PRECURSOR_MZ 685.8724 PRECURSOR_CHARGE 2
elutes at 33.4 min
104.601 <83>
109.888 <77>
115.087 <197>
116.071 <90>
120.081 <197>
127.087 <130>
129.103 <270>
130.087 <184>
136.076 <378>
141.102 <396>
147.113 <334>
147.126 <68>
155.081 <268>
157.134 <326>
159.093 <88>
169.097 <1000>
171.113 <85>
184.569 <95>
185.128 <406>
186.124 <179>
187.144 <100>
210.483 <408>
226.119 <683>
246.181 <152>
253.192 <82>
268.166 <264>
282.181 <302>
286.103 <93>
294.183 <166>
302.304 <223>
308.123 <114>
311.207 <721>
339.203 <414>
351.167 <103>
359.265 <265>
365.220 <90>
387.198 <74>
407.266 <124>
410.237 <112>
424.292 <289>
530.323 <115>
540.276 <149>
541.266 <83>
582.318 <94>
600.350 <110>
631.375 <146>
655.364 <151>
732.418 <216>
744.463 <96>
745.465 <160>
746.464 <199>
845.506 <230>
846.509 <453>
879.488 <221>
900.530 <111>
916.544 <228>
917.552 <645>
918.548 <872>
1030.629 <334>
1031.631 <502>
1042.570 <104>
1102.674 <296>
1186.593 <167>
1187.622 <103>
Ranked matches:
  IASGYFTTGNVLK (confidence 98%)
Mods: none
Elemental formula: C63H99N15O19
Precursor error: +4.4 ppm
Intensity explained: 22%
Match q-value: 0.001
Precursor neutral mass: 1369.730 Da
Stretches of unproven order: I1-A2, S3-G4, G9-N10, V11-L12
Interpreted peaks: 147.11 -> y1+ | 359.27 -> y3+ | 530.32 -> y5+ | 631.38 -> y6+ | 732.42 -> y7+ | 879.49 -> y8+ | 1042.57 -> y9+ | 1186.59 -> y11+ | 185.13 -> b2+ | 129.10 -> y1-H2O+ | 130.09 -> y1-NH3+ | 157.13 -> a2+ | 120.08 -> imm(F) | 136.08 -> imm(Y)

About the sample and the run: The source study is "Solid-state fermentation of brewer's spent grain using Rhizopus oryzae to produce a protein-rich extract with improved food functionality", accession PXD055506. Organisms in this study: Hordeum vulgare and Rhizopus arrhizus. Conditions of this sample: treatment: solid-state fermentation with Rhizopus oryzae; material: brewer's spent grain. The digest was prepared with trypsin. Mass spectrometer: Q Exactive HF. Fragmentation method: HCD.